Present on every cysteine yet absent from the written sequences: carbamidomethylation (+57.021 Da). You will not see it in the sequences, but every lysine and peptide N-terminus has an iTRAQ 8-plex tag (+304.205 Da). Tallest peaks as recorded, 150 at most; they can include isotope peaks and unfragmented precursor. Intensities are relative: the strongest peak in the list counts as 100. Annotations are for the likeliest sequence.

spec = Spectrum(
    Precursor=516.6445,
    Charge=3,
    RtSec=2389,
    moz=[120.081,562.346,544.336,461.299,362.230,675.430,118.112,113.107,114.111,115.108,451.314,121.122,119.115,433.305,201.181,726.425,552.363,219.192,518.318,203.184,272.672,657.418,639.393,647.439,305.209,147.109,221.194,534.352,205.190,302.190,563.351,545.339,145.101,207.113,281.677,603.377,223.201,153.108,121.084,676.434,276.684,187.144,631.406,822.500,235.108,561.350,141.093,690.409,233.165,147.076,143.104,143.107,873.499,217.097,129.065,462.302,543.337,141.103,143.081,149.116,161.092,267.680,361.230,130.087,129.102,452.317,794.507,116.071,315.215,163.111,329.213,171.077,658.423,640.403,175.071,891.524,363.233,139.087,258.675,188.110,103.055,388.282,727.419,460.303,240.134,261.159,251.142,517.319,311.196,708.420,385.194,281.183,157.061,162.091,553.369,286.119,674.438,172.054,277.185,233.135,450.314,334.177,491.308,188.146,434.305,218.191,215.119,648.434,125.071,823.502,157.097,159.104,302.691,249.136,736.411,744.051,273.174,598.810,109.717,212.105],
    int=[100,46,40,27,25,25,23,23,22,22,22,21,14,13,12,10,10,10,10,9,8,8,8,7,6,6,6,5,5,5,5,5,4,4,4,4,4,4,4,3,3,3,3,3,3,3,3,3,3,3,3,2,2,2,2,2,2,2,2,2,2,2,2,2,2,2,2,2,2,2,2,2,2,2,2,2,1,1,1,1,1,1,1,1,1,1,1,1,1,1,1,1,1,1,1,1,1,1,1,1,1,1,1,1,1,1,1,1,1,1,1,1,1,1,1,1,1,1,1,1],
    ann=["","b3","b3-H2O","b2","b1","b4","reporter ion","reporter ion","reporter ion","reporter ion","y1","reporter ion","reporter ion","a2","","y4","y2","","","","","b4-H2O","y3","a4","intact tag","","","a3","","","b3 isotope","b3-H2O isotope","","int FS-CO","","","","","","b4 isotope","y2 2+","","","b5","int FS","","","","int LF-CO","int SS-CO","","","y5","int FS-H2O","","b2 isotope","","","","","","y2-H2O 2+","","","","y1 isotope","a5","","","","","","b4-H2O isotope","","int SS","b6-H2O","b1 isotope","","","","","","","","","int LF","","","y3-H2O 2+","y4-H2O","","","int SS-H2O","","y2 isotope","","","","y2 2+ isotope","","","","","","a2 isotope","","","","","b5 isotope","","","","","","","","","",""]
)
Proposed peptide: GVTLFSSTK
Assignment confidence: firm
Calculated monoisotopic mass: 1546.9180 Da
Precursor error: -4.1 ppm
Matched intensity: 61%
Bond coverage: 8 of 8
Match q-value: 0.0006
Residues whose order the peaks leave open: none

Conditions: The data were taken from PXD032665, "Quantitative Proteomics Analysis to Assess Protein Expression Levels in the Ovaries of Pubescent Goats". The sample originates from Capra hircus. Conditions of this sample: strain: Anhui white goat; material: ovary; itraq mix: prepubertal and pubertal ovaries. The proteins had been digested by trypsin. Acquisition was done on Q Exactive HF.